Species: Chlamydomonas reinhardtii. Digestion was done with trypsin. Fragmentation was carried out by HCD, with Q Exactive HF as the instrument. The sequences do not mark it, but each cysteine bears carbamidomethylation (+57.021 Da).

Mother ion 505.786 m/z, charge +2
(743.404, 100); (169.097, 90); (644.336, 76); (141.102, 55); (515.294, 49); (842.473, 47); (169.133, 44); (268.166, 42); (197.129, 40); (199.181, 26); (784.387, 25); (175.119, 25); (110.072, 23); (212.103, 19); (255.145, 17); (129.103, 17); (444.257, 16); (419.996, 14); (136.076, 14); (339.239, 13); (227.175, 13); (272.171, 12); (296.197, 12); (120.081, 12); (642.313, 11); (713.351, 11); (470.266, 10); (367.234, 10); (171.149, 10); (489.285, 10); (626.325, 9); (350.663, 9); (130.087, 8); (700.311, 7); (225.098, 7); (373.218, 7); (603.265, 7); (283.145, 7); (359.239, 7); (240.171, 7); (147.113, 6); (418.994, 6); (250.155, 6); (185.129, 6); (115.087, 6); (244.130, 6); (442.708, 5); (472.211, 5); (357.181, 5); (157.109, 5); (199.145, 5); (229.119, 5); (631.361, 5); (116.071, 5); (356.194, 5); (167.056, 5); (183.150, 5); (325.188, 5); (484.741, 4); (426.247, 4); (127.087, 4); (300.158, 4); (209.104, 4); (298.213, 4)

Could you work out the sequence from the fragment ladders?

Since the precursor at m/z 505.786 has charge 2+, its neutral mass is 1009.557 Da.

From a start of water plus a proton (19.018), the y ions read from the C-terminal end:
y1 175.119: +156.101 = R
y2 272.171: +97.052 = P
y3 373.218: +101.047 = T
y4 444.257: +71.039 = A
y5 515.294: +71.037 = A
y6 644.336: +129.042 = E
y7 743.404: +99.068 = V
y8 842.473: +99.069 = V
From the last y ion to the intact peptide (MH+): 168.09 = a gap, perhaps A + P

For the b series, read from the N-terminus and start from a proton (1.007):
b2 169.097: +168.090 = a gap, perhaps A + P
b3 268.166: +99.069 = V
b4 367.234: +99.068 = V

So far the sequence reads <168.090>VVEAATPR, with masses in place of the unread parts.

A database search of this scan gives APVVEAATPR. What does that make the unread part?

- AP: calculated 168.090, observed 168.090
The peptide's calculated mass is 1009.556 Da.

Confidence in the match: very high
Ions assigned:
141.102 a_2
157.109 y_1-18
169.097 b_2
169.133 int PV-28
171.149 int VV-28
175.119 y_1
197.129 int PV
199.145 int VV
229.119 int VE
240.171 a_3
244.130 int AAT
250.155 b_3-18
255.145 y_2-17
268.166 b_3
272.171 y_2
296.197 int PVV
339.239 a_4
356.194 y_3-17
367.234 b_4
373.218 y_3
426.247 y_4-18
444.257 y_4
470.266 y_9(2+)
515.294 y_5
626.325 y_6-18
644.336 y_6
743.404 y_7
842.473 y_8